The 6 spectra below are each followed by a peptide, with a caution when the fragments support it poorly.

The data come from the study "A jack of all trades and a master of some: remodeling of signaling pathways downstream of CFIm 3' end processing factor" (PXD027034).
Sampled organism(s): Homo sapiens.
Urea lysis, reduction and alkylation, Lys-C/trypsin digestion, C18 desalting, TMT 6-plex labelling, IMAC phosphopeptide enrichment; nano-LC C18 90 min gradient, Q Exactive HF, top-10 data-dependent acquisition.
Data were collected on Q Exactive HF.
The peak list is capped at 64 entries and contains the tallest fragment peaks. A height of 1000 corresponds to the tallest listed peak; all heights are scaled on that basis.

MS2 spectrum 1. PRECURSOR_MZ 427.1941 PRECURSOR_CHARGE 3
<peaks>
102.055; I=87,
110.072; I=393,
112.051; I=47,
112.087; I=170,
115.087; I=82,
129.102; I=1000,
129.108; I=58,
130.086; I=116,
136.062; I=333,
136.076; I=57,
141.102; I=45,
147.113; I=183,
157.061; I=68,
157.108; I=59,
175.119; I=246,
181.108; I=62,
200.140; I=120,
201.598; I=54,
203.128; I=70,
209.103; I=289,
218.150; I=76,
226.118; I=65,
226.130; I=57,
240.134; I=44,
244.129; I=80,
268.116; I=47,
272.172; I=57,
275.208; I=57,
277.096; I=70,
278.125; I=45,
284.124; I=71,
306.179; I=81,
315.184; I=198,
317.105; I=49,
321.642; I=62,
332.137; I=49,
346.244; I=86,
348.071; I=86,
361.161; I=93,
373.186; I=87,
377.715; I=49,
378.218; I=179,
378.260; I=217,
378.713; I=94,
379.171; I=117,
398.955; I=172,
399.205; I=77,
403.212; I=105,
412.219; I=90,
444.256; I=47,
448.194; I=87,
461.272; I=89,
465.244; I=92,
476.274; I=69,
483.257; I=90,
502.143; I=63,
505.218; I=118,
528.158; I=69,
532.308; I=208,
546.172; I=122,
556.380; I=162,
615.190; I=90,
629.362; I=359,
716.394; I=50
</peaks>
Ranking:
#1 HAS[Phospho]TSSPADKAK | likely
#2 HAST[Phospho]SSPADKAK | unlikely
#3 HASTS[Phospho]SPADKAK | unlikely
Positional isomers that this scan does not fully resolve.
Protein match: E3 ubiquitin-protein ligase UBR4 (UBR4, Q5T4S7)
Protein positions: 1758-1769
Peak labels under the best match: 110.072 [Imm-H], 129.102 [y1-H2O], 130.086 [y1-NH3], 147.113 [y1], 181.108 [a2], 200.140 [y2-H2O], 209.103 [b2], 218.150 [y2], 278.125 [b3-H3PO4], 284.124 [int. PAD], 306.179 [y6-H2O++], 315.184 [y6++], 317.105 [b6-H2O++], 346.244 [y3], 379.171 [b4-H3PO4], 412.219 [int. PADK], 461.272 [y4], 483.257 [int. PADKA], 532.308 [y5], 546.172 [b5-H2O], 629.362 [y6], 716.394 [y7]

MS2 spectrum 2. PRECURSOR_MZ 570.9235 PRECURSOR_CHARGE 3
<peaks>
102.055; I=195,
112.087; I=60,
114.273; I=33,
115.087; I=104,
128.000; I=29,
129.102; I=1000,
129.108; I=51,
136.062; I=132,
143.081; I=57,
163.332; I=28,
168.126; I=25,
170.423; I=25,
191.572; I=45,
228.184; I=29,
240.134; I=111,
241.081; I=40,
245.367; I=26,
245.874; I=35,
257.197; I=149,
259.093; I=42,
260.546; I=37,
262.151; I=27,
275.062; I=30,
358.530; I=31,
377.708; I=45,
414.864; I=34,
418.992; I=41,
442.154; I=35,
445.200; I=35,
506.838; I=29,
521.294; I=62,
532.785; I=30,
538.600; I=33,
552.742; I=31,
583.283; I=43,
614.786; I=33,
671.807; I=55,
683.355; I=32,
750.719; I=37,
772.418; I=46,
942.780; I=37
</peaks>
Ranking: no confident match

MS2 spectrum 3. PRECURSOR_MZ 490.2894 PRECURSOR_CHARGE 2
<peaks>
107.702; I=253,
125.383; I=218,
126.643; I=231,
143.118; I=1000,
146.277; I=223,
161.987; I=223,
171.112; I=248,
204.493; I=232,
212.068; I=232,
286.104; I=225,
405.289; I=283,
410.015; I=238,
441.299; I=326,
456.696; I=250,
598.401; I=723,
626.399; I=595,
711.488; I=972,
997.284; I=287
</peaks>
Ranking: none found

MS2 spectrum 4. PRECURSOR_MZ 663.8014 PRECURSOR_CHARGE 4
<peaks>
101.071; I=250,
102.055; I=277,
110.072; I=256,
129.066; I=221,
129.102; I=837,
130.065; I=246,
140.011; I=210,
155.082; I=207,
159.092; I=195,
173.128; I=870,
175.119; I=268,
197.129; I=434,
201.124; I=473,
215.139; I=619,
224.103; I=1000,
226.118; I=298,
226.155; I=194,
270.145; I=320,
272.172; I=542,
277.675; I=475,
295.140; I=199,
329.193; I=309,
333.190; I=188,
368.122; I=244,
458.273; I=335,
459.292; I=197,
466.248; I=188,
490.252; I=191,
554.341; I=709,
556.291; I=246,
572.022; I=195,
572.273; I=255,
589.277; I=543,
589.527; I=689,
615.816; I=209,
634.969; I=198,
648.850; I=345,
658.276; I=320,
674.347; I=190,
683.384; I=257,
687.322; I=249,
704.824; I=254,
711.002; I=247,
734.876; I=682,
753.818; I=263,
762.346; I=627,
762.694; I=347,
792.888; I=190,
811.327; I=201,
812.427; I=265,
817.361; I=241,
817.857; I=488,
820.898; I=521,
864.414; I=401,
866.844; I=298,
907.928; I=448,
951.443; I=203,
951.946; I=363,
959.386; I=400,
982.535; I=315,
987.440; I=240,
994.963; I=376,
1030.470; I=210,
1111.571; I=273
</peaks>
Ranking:
#1 SLS[Phospho]PGAASSSSGDGDGKEGLEEPKGPR | confident
Elemental formula: C104H171N32O47P
Mass error: +2.0 ppm
Bond coverage: 19 of 26
Protein match: Zinc finger protein AEBP2 (AEBP2, Q6ZN18)
Protein positions: 139-165
Peak labels: 101.071 [int. GA-CO], 102.055 [Imm-E], 129.066 [int. GA], 155.082 [int. PG], 173.128 [a2], 175.119 [y1], 201.124 [b2], 226.118 [int. PGA], 226.155 [int. PK], 270.145 [b3-H3PO4], 272.172 [y2], 277.675 [y5++], 329.193 [y3], 333.190 [y6-H2O++], 368.122 [b3], 490.252 [y14+++], 554.341 [y5], 556.291 [y10++], 572.022 [y24++++], 572.273 [y24++++ 13C], 648.850 [y12++], 683.384 [y6], 687.322 [y21+++], 711.002 [y22+++], 734.876 [y14++], 812.427 [y7], 820.898 [y16++], 864.414 [y17++], 907.928 [y18++], 951.443 [y19++], 951.946 [y19++ 13C], 982.535 [y9], 994.963 [y20++], 1111.571 [y10]

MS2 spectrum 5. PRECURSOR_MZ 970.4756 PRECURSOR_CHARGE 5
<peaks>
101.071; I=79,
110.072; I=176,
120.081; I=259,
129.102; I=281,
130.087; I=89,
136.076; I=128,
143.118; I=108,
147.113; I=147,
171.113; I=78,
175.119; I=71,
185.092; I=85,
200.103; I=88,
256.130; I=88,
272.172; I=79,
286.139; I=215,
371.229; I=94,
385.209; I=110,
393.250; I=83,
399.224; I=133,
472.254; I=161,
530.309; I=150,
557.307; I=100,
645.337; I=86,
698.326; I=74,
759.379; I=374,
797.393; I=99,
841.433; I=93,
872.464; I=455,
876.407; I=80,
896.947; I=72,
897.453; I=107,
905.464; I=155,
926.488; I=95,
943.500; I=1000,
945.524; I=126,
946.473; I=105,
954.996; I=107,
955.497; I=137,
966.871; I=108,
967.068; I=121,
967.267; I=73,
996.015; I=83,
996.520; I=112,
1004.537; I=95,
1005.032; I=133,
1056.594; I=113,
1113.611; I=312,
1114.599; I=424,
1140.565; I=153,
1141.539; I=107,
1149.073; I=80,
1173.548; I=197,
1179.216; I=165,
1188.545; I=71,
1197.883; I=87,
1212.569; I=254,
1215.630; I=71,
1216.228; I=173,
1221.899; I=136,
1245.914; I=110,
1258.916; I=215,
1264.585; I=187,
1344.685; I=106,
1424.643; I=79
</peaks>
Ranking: unknown

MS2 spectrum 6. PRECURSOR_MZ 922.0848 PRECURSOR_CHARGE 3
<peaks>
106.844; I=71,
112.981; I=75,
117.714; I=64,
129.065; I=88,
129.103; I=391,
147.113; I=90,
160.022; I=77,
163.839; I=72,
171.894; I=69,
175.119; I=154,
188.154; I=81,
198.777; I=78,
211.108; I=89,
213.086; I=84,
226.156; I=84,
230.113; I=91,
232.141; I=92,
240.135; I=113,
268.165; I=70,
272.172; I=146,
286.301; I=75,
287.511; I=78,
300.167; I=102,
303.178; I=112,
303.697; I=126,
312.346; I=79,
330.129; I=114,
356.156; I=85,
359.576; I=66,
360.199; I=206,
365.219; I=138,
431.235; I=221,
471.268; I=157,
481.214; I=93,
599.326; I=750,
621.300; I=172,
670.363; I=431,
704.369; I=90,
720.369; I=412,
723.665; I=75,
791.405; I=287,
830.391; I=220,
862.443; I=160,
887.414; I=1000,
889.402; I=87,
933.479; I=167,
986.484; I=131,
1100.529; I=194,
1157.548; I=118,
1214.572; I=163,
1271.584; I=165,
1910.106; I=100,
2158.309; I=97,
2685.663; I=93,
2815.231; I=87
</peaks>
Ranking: unassigned